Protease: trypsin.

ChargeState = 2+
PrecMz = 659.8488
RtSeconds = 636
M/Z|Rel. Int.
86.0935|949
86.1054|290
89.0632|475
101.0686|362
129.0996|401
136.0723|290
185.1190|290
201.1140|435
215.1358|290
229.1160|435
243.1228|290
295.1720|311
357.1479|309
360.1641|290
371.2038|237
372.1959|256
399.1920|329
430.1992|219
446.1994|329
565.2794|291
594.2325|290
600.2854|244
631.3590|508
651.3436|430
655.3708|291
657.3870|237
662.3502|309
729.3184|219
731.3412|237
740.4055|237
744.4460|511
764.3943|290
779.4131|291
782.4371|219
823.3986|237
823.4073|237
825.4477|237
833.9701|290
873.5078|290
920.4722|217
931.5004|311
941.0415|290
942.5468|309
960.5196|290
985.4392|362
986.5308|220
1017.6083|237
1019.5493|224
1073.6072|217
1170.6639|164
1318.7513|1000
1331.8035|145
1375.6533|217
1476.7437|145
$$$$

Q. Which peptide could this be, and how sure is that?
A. MNLSEIEELIK (very strong)

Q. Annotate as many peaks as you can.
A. [(86.0935, "L/I immonium"), (446.1994, "b4"), (631.3590, "y5"), (651.3436, "precursor-NH3++"), (744.4460, "y6"), (873.5078, "y7"), (960.5196, "y8"), (1073.6072, "y9")]